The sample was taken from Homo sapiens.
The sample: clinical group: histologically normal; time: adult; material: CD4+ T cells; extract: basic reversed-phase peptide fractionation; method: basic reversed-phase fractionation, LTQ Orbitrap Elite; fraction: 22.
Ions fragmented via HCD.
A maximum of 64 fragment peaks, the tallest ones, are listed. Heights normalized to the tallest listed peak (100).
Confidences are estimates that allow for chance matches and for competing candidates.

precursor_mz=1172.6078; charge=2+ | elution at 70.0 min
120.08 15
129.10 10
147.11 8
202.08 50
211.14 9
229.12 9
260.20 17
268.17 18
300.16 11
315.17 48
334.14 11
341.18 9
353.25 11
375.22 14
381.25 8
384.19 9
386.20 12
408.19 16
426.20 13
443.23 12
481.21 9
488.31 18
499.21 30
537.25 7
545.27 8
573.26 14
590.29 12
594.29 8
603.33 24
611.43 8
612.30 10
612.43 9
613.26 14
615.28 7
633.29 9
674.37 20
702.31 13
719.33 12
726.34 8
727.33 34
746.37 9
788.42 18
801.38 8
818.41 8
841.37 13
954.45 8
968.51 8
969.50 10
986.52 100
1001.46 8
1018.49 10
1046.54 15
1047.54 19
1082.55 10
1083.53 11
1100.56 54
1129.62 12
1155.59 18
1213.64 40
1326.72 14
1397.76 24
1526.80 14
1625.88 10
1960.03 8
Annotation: 147.11 y(1), 260.20 y(2), 375.22 y(3), 488.31 y(4), 603.33 y(5), 674.37 y(6), 788.42 y(7), 986.52 y(9), 1100.56 y(10), 1213.64 y(11), 1326.72 y(12), 1397.76 y(13), 1526.80 y(14), 1625.88 y(15), 202.08 b(2), 315.17 b(3), 386.20 b(4), 443.23 b(5), 590.29 b(6), 719.33 b(7), 818.41 b(8), 1018.49 b(10), 129.10 y(1)-H2O, 968.51 y(9)-H2O, 969.50 y(9)-NH3, 1082.55 y(10)-H2O, 1083.53 y(10)-NH3, 426.20 b(5)-NH3, 573.26 b(6)-NH3, 702.31 b(7)-NH3, 801.38 b(8)-NH3, 1001.46 b(10)-NH3, 229.12 int EV, 300.16 int VEA, 334.14 int GFE, 384.19 int PTNA, 499.21 int PTNAD, 612.30 int PTNADI, 120.08 imm F
Candidate sequences:
  SNLAGFEVEAIINPTNADIDLK [99%]
Precursor error: +2.2 ppm | Share of listed intensity explained: 71% | Observed mass: 2343.201 Da | Stretches of unproven order: S1-N2, P14-T15